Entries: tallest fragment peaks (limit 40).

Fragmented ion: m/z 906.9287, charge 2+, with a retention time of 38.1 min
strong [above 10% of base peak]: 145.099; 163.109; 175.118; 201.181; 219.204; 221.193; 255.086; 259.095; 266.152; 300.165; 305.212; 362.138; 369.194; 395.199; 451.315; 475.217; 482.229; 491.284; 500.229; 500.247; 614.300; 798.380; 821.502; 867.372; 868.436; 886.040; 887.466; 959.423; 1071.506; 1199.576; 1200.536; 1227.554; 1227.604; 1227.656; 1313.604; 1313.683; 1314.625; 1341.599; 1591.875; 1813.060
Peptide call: (+304.21)-WFC(+57.02)C(+57.02)IQNPPAES [90%]
PTMs: an iTRAQ 8-plex tag on the N-terminus, carbamidomethylation on C3 and carbamidomethylation on C4
Share of listed intensity explained: 21%
Bonds covered: 5 of 11
Species: Arachis hypogaea
Precursor neutral mass: 1811.843 Da
Ions assigned:
mz,ion
500.229,y5
491.284,b1
798.380,b3
1071.506,b5
1199.576,b6
1313.604,b7
482.229,y5-H2O
305.212,cleaved tag

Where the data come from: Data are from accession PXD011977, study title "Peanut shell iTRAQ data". Organism of origin: Arachis hypogaea. Sample details: run type: fraction series; material: shell; extract: high-pH reversed-phase peptide fraction; itraq channels: mixed treatment conditions. For digestion, trypsin was used. Analysis was carried out on TripleTOF 5600.